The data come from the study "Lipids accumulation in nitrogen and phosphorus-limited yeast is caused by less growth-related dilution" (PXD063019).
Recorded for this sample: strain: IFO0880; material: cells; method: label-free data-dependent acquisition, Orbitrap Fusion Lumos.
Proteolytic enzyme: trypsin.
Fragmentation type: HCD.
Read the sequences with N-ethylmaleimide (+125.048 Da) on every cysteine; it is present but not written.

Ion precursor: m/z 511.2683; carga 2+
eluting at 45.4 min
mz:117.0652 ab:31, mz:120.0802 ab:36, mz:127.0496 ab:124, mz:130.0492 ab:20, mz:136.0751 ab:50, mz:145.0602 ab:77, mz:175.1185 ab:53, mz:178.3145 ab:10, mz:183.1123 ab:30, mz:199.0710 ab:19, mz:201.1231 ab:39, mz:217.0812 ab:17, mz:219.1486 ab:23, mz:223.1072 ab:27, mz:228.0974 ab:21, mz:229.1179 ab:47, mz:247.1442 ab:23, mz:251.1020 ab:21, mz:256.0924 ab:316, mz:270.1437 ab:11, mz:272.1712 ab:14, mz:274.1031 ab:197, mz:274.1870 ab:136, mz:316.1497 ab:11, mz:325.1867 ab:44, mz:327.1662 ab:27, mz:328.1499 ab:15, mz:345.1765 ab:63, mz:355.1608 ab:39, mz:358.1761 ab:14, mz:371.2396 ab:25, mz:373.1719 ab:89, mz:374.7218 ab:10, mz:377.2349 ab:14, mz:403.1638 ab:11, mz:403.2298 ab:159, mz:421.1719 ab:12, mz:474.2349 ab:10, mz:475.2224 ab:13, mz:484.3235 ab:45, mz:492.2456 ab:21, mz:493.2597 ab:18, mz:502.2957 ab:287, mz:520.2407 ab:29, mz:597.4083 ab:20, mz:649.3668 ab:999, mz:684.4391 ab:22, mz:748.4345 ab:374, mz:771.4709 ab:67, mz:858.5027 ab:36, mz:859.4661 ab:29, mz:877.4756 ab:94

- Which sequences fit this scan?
  GSEVFVEVR
Reliability: confident

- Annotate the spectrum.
  117.0652 = a2; 120.0802 = imm. F; 127.0496 = b2-H2O; 145.0602 = b2; 175.1185 = y1; 199.0710 = internal SE-H2O; 201.1231 = internal EV-CO; 217.0812 = internal SE; 219.1486 = internal VF-CO; 229.1179 = internal EV; 247.1442 = internal VF; 256.0924 = b3-H2O; 274.1031 = b3; 274.1870 = y2; 316.1497 = internal SEV; 325.1867 = y5++; 345.1765 = a4; 355.1608 = b4-H2O; 373.1719 = b4; 374.7218 = y6++; 403.2298 = y3; 492.2456 = a5; 502.2957 = y4; 520.2407 = b5; 649.3668 = y5; 748.4345 = y6; 859.4661 = y7-H2O; 877.4756 = y7
Further peaks fit a co-eluting peptide: YSSSLIVPR (2+), giving 251.1020 = b2; 272.1712 = y2; 371.2396 = y3; 484.3235 = y4; 597.4083 = y5; 684.4391 = y6; 771.4709 = y7; 858.5027 = y8